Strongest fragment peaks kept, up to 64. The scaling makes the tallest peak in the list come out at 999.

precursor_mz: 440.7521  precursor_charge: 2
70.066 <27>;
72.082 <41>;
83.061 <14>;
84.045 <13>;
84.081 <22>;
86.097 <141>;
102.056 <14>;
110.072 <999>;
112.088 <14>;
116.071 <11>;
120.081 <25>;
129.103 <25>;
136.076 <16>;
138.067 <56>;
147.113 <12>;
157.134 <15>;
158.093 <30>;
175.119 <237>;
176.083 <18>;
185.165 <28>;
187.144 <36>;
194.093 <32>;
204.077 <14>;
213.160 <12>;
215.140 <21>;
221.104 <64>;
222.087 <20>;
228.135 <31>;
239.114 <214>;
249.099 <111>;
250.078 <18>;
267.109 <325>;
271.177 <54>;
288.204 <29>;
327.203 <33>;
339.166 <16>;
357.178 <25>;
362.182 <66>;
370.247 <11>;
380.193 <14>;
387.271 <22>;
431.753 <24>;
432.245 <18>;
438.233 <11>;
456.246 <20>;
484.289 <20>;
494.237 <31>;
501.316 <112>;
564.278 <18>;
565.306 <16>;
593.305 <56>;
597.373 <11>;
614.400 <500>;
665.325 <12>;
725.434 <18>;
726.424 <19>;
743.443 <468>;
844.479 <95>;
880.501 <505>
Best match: HEIVNLR - 0.65; alternatively EHINVLR - 0.05; alternatively another sequence or form - 0.30
Measured neutral mass: 879.490 Da
Labelled peaks (top candidate):
ion	m/z
H immonium	110.072
parent	880.501
y5	614.400
y6	743.443
b2	267.109
y1	175.119
a2	239.114
L/I immonium	86.097
y4	501.316
b2-18	249.099
b3-18	362.182
b5	593.305
y2-17	271.177
V immonium	72.082
int IVN	327.203
int NL	228.135
y1-17	158.093
y2	288.204
int IV-28	185.165
parent-18^2	431.753
y4-17	484.289
int EIVN	456.246
parent-17^2	432.245
y6-18	725.434
b3	380.193
E immonium	102.056
R-17 immonium	112.088
E-18 immonium	84.045
int IV	213.160
y5-17	597.373

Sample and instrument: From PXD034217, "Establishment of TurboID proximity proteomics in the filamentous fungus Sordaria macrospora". Species sampled: Sordaria macrospora. Experimental condition: material: mycelium; medium: Sordaria Westergaard's medium with 50 nM biotin and 40 mg/L arginine; time: 4 days growth; treatment: biotin boost 10 µM, 30 min; extract: biotin affinity purification (Strep-Tactin). Protein digestion was performed with trypsin. The mass spectrometer was Q Exactive HF. Charge deconvolution was applied to those fragments whose charge was readable.